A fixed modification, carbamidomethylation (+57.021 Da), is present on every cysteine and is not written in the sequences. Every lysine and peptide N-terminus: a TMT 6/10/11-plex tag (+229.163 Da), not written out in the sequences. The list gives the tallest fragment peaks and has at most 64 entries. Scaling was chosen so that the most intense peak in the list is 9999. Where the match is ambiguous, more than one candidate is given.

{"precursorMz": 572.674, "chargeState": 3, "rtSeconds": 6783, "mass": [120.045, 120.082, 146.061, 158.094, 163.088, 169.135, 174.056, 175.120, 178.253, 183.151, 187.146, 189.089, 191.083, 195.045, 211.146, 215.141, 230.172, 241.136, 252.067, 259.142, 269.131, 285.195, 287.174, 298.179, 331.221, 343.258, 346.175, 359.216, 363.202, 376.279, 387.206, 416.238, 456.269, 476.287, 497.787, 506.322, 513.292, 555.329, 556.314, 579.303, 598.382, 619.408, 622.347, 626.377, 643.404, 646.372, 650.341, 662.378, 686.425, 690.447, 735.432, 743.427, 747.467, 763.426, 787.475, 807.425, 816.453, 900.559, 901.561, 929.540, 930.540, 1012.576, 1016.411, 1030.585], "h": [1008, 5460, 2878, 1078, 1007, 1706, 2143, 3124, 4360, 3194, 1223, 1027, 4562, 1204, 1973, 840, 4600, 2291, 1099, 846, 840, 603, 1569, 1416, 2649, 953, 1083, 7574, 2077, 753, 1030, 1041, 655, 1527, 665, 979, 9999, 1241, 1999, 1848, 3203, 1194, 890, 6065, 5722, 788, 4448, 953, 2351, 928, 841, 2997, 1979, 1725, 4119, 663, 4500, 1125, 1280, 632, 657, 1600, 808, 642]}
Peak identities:
175.120,y1
363.202,y3
476.287,y4
287.174,y5(2+)
686.425,y6
787.475,y7
900.559,y8
359.216,b1
456.269,b2
513.292,b3
626.377,b4
816.453,b5
929.540,b6
1030.585,b7
158.094,y1-NH3
259.142,y2-NH3
346.175,y3-NH3
555.329,y5-H2O
556.314,y5-NH3
1012.576,b7-H2O
331.221,a1
598.382,a4
183.151,internal IP-CO
187.146,internal LT-CO
189.089,internal ST
211.146,internal IP
215.141,internal LT
298.179,internal PLS
230.172,intact tag
901.561,y8+i
930.540,b6+i
What it could be:
- EPGLW[+3.9949]LTIPLSTR (prob. 90%)
Modifications: oxidation to kynurenine on W5
Calculated mass: 1714.9821 Da
Bond coverage: 11 of 12
Protein's organism: Desulfitobacterium hafniense

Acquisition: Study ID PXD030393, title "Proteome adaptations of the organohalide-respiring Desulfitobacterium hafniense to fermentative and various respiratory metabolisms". Sampled organism(s): Desulfitobacterium hafniense DCB-2. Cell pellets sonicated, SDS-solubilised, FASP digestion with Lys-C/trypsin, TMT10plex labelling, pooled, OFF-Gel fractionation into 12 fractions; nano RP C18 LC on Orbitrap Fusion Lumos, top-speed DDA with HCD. Sample conditions: strain: DCB-2; material: cells; extract: OFF-Gel peptide fraction; fraction: 06. The protein sample was treated with trypsin for digestion. Tandem mass spectra were obtained on Orbitrap Fusion Lumos by means of HCD fragmentation.